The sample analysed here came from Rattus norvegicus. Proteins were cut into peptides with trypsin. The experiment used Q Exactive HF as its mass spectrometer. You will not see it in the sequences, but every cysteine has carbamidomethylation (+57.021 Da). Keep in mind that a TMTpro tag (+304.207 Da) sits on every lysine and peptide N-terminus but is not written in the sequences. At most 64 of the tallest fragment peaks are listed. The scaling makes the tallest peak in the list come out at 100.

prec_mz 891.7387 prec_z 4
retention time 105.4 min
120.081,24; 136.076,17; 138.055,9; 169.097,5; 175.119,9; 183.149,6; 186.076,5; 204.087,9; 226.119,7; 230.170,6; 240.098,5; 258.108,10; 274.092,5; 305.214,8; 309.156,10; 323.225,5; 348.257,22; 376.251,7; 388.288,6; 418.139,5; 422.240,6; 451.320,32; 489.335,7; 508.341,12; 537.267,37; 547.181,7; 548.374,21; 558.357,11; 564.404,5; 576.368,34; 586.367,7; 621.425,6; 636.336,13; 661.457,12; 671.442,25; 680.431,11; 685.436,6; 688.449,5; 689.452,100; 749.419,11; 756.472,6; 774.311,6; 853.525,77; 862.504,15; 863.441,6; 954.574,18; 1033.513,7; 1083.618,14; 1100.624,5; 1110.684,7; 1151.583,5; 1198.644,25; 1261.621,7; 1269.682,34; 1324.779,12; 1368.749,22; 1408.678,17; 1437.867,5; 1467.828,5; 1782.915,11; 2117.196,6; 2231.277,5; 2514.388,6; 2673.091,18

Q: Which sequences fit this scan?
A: ALSIPPNIDVLLCEQEVVADETPAVQAVLR (99%)

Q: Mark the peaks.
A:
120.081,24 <unassigned>; 136.076,17 <unassigned>; 138.055,9 <unassigned>; 169.097,5 <PA internal>; 175.119,9 <y1>; 183.149,6 <unassigned>; 186.076,5 <unassigned>; 204.087,9 <unassigned>; 226.119,7 <unassigned>; 230.170,6 <unassigned>; 240.098,5 <EQ-H2O internal>; 258.108,10 <EQ internal>; 274.092,5 <unassigned>; 305.214,8 <intact tag>; 309.156,10 <PPN internal>; 323.225,5 <unassigned>; 348.257,22 <a1>; 376.251,7 <b1>; 388.288,6 <unassigned>; 418.139,5 <CEQ internal>; 422.240,6 <IPPN internal>; 451.320,32 <unassigned>; 489.335,7 <b2>; 508.341,12 <unassigned>; 537.267,37 <PPNID internal>; 547.181,7 <CEQE internal>; 548.374,21 <a3>; 558.357,11 <b3-H2O>; 564.404,5 <unassigned>; 576.368,34 <b3>; 586.367,7 <y5>; 621.425,6 <unassigned>; 636.336,13 <PPNIDV internal>; 661.457,12 <a4>; 671.442,25 <b4-H2O>; 680.431,11 <unassigned>; 685.436,6 <y6>; 688.449,5 <unassigned>; 689.452,100 <b4>; 749.419,11 <unassigned>; 756.472,6 <y7>; 774.311,6 <unassigned>; 853.525,77 <y8>; 862.504,15 <unassigned>; 863.441,6 <unassigned>; 954.574,18 <y9>; 1033.513,7 <unassigned>; 1083.618,14 <y10>; 1100.624,5 <unassigned>; 1110.684,7 <b8>; 1151.583,5 <unassigned>; 1198.644,25 <y11>; 1261.621,7 <unassigned>; 1269.682,34 <y12>; 1324.779,12 <b10>; 1368.749,22 <y13>; 1408.678,17 <unassigned>; 1437.867,5 <b11>; 1467.828,5 <y14>; 1782.915,11 <unassigned>; 2117.196,6 <unassigned>; 2231.277,5 <unassigned>; 2514.388,6 <unassigned>; 2673.091,18 <unassigned>